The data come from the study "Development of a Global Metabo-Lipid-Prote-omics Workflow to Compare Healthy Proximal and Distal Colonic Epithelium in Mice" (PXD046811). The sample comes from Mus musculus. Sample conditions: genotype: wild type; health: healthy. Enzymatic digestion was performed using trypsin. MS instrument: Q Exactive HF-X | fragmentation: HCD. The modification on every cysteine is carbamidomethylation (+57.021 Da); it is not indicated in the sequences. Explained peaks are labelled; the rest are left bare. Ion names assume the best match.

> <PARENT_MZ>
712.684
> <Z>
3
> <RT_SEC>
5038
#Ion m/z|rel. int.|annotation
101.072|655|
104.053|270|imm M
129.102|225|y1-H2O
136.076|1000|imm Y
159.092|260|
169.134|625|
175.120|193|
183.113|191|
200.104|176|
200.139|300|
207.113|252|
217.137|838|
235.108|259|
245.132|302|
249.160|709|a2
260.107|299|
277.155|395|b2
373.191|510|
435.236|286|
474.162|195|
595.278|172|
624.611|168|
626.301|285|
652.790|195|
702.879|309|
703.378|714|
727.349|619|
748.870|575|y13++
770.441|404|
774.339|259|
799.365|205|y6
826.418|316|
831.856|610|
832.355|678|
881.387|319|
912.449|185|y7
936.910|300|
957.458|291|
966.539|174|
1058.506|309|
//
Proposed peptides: {"LYAYEPSDTALLYDN(+0.98)MKK": "low"}
Measured neutral mass: 2135.030 Da